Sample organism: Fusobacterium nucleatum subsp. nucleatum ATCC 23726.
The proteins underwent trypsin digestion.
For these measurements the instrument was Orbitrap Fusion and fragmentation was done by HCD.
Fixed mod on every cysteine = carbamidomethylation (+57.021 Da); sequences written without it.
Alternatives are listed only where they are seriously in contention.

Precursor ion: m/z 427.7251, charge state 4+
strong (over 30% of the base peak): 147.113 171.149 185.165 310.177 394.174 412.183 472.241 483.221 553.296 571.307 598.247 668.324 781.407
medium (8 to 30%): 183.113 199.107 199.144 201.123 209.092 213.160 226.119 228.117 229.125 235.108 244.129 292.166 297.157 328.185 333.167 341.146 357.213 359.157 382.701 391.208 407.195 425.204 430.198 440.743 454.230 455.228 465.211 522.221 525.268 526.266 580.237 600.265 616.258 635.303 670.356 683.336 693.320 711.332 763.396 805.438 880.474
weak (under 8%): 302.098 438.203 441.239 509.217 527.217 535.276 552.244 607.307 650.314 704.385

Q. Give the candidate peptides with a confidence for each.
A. EGKDADLVVLDKDYK - 99%

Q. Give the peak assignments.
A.
310.177	y2
598.247	b6-H2O
781.407	y6
412.183	b4-H2O
668.324	y5
483.221	b5-H2O
185.165	internal LV-CO
171.149	internal VV-CO
472.241	internal LDKD
553.296	y4
147.113	y1
425.204	y3
359.157	internal DKD
244.129	internal KD
880.474	y7
711.332	b7-H2O
213.160	internal LV
199.144	internal VV
391.208	y6^2
440.743	y7^2
297.157	b3-H2O
292.166	y2-H2O
616.258	b6
522.221	internal DKDY
328.185	internal DLV
407.195	y3-H2O
357.213	internal LDK
763.396	y6-H2O
430.198	b4
650.314	y5-H2O
302.098	internal DAD

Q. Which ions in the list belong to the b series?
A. b4 and b6.